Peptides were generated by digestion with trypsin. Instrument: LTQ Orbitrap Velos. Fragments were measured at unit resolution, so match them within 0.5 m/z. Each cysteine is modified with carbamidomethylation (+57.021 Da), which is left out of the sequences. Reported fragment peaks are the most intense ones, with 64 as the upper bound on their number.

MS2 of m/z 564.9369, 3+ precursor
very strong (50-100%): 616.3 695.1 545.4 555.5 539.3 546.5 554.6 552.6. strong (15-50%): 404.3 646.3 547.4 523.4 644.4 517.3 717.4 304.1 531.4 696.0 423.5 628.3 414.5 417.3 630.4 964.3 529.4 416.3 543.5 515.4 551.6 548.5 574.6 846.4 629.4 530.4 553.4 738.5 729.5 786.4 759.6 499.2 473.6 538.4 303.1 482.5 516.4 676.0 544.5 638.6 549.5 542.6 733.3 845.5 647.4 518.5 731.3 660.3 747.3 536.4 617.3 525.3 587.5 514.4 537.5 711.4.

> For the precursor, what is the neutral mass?
M = (m/z − 1.00728) × 3 = 1691.789 Da.

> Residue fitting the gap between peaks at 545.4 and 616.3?
Observed difference: 70.9. Matching residue: alanine (A). Residue mass: 71.0.

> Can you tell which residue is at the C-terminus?
That is arginine (R).

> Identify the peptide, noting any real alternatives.
ITDM[+15.9949]QAACGLAQLER (99%)

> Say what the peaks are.
304.1: y2
417.3: y3
473.6: y8(2+) or b9-18(2+)
539.3: b10(2+)
545.4: y4
616.3: y5
617.3: y5 iso1
711.4: y6-18
729.5: y6
747.3: b7
786.4: y7
964.3: b9

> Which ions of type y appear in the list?
y2, y3, y4, y5, y6 and y7.

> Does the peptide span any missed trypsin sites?
The peptide contains none.